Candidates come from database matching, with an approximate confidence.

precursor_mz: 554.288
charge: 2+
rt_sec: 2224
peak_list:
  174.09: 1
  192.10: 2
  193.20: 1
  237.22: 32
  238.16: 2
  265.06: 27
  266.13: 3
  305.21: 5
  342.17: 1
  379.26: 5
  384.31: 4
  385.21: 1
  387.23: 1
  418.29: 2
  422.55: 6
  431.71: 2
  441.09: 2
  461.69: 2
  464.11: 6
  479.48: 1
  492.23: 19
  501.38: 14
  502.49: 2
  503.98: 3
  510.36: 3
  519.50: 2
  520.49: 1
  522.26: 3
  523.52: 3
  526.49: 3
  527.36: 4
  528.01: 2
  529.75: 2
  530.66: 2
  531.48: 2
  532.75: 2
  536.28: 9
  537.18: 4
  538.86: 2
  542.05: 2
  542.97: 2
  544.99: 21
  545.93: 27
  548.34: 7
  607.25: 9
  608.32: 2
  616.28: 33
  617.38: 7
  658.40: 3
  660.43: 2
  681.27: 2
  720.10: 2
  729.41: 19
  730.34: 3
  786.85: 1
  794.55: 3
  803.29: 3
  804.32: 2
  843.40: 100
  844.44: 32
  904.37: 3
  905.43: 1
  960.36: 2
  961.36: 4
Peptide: TYNIDPVTGK
Confidence: 99%
Intensity explained: 72% | Backbone bonds with an ion: 8 of 9 | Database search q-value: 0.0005 | From protein: DUF3298 domain-containing protein (SAMN02745229_00992, A0A1M5WCG1) | Residues: 197-206 | Order not shown by the fragments: P6-V7
Explained peaks: y3 = 305.21 | y5 = 501.38 | y6 = 616.28 | y7 = 729.41 | y8 = 843.40 | y9^2 = 503.98 | b2 = 265.06 | b3 = 379.26 | b4 = 492.23 | b5 = 607.25 | b7 = 803.29 | b8 = 904.37 | b9 = 961.36 | a2 = 237.22 | parent-H2O^2 = 544.99 | y5 13C = 502.49 | b5 13C = 608.32 | y6 13C = 617.38 | y7 13C = 730.34 | b7 13C = 804.32 | y8 13C = 844.44 | b8 13C = 905.43

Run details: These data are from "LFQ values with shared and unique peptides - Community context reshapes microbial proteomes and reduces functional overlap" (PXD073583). Experimental condition: medium: YCFA medium. For digestion, trypsin was used. MS2 fragmentation method: CID. Fragment tolerance: 0.5 m/z.